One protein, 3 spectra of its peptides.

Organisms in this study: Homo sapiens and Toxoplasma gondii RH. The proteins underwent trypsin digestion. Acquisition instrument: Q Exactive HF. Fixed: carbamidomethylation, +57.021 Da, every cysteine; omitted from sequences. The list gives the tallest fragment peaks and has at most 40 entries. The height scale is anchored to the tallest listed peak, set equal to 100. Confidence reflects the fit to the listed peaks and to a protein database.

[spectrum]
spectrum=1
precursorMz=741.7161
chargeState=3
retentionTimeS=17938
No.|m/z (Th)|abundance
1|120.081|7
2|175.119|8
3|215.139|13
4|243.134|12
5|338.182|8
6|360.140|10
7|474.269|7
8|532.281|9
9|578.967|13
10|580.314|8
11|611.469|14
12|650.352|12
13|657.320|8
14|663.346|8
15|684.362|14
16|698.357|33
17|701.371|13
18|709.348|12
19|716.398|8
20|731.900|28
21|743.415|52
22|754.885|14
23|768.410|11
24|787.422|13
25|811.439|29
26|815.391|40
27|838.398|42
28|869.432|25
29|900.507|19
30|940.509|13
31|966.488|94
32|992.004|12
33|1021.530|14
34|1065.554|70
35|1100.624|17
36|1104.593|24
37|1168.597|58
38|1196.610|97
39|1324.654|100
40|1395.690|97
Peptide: LETEELLAQMVKEELEYR
Confidence in the match: near certain
Ions assigned: 175.119 -> y1; 215.139 -> a2; 243.134 -> b2; 338.182 -> y2; 360.140 -> internal-ETE; 580.314 -> y4; 684.362 -> b12-H2O^2+; 698.357 -> y11^2+; 709.348 -> y5; 754.885 -> y12^2+; 811.439 -> y13^2+; 838.398 -> y6; 966.488 -> y7; 1065.554 -> y8; 1196.610 -> y9; 1324.654 -> y10; 1395.690 -> y11

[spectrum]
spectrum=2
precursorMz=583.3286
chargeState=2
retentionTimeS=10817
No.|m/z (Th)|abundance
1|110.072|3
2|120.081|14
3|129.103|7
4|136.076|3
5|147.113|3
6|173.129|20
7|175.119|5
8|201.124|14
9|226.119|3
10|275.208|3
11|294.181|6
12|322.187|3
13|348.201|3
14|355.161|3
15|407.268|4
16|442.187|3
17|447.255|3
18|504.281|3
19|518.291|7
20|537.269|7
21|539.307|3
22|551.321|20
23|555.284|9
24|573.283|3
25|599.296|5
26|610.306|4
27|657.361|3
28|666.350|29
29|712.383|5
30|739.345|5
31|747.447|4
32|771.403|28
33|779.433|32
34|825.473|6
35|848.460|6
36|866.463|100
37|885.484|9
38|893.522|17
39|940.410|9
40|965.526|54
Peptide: SLVSLDGSLFK
Confidence in the match: near certain
Ions assigned: 120.081 -> Imm-F; 129.103 -> y1-H2O; 147.113 -> y1; 173.129 -> a2; 201.124 -> b2; 294.181 -> y2; 407.268 -> y3; 551.321 -> y5; 666.350 -> y6; 779.433 -> y7; 848.460 -> y8-H2O; 866.463 -> y8; 965.526 -> y9

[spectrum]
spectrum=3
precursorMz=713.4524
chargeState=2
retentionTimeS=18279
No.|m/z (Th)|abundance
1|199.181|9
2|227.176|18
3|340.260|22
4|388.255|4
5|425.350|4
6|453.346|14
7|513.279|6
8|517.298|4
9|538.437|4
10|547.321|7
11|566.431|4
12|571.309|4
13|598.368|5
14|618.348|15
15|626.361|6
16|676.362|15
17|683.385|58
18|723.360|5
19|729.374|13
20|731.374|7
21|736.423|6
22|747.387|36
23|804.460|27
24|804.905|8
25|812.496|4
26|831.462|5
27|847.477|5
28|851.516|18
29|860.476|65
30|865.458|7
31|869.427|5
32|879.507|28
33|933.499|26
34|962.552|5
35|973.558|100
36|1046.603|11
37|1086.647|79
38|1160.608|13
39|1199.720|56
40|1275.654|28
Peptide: LLILLLETELQK
Confidence in the match: near certain
Ions assigned: 199.181 -> a2; 227.176 -> b2; 340.260 -> b3; 388.255 -> y3; 425.350 -> a4; 453.346 -> b4; 517.298 -> y4; 538.437 -> a5; 566.431 -> b5; 618.348 -> y5; 729.374 -> y6-H2O; 747.387 -> y6; 860.476 -> y7; 973.558 -> y8; 1086.647 -> y9; 1199.720 -> y10
Likely also present: VREQLGPVTQEFWDNLEKETASLR, 4+, precursor 712.12. Ions: 513.279 -> b4; 547.321 -> y5; 626.361 -> b5; 676.362 -> y6; 683.385 -> b6; 804.460 -> y7; 879.507 -> b8; 933.499 -> y8; 1275.654 -> y11

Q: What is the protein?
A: Probable ATP-dependent 6-phosphofructokinase (BN1205_090400, B6KFH7, Toxoplasma gondii).

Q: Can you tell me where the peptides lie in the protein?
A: LLILLLETELQK (536-547), SLVSLDGSLFK (639-649), LETEELLAQMVKEELEYR (1112-1129).

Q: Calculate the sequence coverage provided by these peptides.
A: A total of 41 of 1399 residues (3%).